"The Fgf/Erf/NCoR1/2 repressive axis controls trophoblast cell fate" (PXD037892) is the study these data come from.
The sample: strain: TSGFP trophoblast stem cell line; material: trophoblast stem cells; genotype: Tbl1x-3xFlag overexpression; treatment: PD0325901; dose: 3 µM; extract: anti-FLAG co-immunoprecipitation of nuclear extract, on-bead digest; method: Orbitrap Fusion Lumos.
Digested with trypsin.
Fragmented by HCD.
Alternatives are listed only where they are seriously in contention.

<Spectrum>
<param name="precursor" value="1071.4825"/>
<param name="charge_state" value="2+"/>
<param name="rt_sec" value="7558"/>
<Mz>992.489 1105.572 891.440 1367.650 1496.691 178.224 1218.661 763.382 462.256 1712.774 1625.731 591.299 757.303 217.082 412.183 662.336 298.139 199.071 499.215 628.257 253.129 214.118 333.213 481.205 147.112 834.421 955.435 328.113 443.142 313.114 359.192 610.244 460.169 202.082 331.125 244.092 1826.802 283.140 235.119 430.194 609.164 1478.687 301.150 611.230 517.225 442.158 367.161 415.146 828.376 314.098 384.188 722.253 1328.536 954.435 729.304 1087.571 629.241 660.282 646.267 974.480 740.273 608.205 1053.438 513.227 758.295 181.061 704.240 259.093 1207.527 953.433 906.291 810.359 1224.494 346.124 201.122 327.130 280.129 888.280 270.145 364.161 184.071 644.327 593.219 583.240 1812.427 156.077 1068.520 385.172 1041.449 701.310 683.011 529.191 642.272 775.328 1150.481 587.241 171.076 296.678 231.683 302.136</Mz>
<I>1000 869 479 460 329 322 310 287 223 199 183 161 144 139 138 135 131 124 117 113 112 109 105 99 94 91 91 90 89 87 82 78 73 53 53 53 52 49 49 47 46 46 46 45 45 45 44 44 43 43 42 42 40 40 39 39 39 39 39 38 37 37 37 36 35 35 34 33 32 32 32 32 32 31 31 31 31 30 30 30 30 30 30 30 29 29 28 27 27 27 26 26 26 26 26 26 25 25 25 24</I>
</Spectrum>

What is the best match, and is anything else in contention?
ESVNSEEC(+45.99)IITGATAEESVK, 0.99

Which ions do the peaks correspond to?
[(147.11, "y1"), (184.07, "int. NS-H2O"), (199.07, "b2-H2O"), (202.08, "int. NS"), (214.12, "int. VN"), (217.08, "b2"), (259.09, "int. EE"), (283.14, "int. SVN-H2O"), (298.14, "b3-H2O"), (301.15, "int. SVN"), (302.14, "int. TAE"), (313.11, "int. NSE-H2O"), (328.11, "int. SEE-H2O"), (331.13, "int. NSE"), (333.21, "y3"), (346.12, "int. SEE"), (412.18, "b4-H2O"), (430.19, "b4"), (460.17, "int. NSEE"), (462.26, "y4"), (499.22, "b5-H2O"), (517.23, "b5"), (591.30, "y5"), (628.26, "b6-H2O"), (629.24, "b6-NH3"), (644.33, "y6-H2O"), (646.27, "b6"), (662.34, "y6"), (757.30, "b7-H2O"), (763.38, "y7"), (834.42, "y8"), (891.44, "y9"), (906.29, "b8-H2O"), (954.44, "y18-H2O^2+"), (974.48, "y10-H2O"), (992.49, "y10"), (1087.57, "y11-H2O"), (1105.57, "y11"), (1150.48, "b10"), (1218.66, "y12"), (1367.65, "y13"), (1478.69, "y14-H2O"), (1496.69, "y14"), (1625.73, "y15"), (1712.77, "y16"), (1826.80, "y17")]

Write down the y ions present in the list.
y1, y3, y4, y5, y6, y7, y8, y9, y10, y11, y12, y13, y14, y15, y16 and y17.